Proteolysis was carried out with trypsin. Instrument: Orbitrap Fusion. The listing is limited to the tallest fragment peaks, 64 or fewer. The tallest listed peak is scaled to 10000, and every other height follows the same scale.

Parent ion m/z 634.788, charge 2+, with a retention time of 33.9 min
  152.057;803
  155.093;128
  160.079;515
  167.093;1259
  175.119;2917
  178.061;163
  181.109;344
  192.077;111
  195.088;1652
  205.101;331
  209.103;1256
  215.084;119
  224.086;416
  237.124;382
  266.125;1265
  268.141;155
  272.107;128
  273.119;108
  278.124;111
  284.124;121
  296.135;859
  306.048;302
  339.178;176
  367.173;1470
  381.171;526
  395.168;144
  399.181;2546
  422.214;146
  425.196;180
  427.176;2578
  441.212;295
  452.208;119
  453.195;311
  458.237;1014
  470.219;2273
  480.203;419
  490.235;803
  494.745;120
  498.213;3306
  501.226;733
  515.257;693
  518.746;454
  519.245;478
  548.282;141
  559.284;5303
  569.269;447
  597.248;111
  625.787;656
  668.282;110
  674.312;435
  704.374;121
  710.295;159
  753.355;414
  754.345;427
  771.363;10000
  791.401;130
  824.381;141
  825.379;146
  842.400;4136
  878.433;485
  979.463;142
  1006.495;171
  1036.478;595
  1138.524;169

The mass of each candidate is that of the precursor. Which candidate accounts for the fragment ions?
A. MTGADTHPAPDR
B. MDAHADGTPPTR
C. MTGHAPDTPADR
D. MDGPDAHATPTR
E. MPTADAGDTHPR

C, namely MTGHAPDTPADR.

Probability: 99%
Fragment annotation:
y7	771.363
y5	559.284
y8	842.400
b5	498.213
y1	175.119
b4	427.176
a4	399.181
a5	470.219
int. GH	195.088
int. TGHA	367.173
int. GHA	266.125
int. GH-CO	167.093
int. HA	209.103
y4	458.237
int. TGH	296.135
y9(2+)	490.235
precursor-H2O(2+)	625.787
y10	1036.478
y10(2+) isotope	519.245
y10(2+)	518.746
y11(2+)	569.269
y6	674.312
y7-NH3	754.345
b5-H2O	480.203
y7-H2O	753.355
int. HA-CO	181.109
a2	205.101
y4-NH3	441.212
b7	710.295
y8-NH3	825.379
y9	979.463
y8-H2O	824.381
b3-H2O	272.107
int. APD	284.124
b2-H2O	215.084
int. TGH-H2O	278.124
int. PDTPAD	597.248
y2-NH3	273.119